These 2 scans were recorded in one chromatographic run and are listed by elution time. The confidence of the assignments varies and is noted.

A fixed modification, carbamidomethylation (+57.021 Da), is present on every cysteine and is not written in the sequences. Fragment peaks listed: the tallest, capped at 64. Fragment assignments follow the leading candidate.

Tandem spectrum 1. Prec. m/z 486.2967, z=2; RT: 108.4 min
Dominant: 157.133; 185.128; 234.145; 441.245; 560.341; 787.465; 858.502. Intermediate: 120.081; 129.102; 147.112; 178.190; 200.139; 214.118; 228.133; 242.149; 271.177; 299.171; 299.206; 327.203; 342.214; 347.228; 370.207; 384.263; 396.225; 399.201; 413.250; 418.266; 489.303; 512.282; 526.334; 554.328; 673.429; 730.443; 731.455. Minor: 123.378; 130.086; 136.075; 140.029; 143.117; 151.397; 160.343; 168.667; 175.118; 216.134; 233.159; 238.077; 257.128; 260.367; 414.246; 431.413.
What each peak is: 129.102 = y1-H2O | 130.086 = y1-NH3 | 147.112 = y1 | 157.133 = a2 | 185.128 = b2 | 214.118 = int. AAA | 216.134 = y2-H2O | 228.133 = int. GGI | 234.145 = y2 | 242.149 = b3 | 271.177 = a4 | 299.171 = b4 | 327.203 = int. IAAA | 347.228 = y3 | 418.266 = y4 | 489.303 = y5 | 526.334 = a7 | 554.328 = b7 | 560.341 = y6 | 673.429 = y7 | 730.443 = y8 | 787.465 = y9 | 858.502 = y10
Assignment: LAGGIAAAISK, probability 0.99
PTMs: none
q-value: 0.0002
Protein: ADP/ATP translocase 3 (SLC25A6, P12236)

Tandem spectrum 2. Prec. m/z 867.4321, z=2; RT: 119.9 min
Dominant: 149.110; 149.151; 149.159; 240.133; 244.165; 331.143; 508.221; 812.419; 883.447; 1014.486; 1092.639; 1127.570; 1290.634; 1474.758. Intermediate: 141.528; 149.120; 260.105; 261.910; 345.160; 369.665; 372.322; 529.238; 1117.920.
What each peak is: 244.165 = y2 | 260.105 = b2 | 331.143 = b3 | 345.160 = int. CAL | 508.221 = int. CALY | 812.419 = y8 | 883.447 = y9 | 1014.486 = y10 | 1127.570 = y11 | 1290.634 = y12 | 1474.758 = y14
Assignment: VCALYIMAGTVD[-18.0106]DVPK, probability 0.35; else VCALYIMAGTVDD[-18.0106]VPK, probability 0.35; else VCALYIMAGT[-18.0106]VDDVPK, probability 0.15
The doubt is over which residue is modified.
Protein: Malectin (MLEC, Q14165)

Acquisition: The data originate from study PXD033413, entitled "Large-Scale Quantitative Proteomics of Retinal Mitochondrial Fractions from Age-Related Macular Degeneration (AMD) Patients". The sample was taken from Homo sapiens. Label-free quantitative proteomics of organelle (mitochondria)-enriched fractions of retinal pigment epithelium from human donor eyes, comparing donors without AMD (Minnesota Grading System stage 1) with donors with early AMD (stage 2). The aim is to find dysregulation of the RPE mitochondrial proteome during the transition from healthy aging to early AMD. Sample details: material: retinal pigment epithelium, organelle-enriched fraction; clinical group: no AMD (Minnesota Grading System stage 1). Digestion protease: trypsin. These spectra were measured on Orbitrap Fusion Lumos.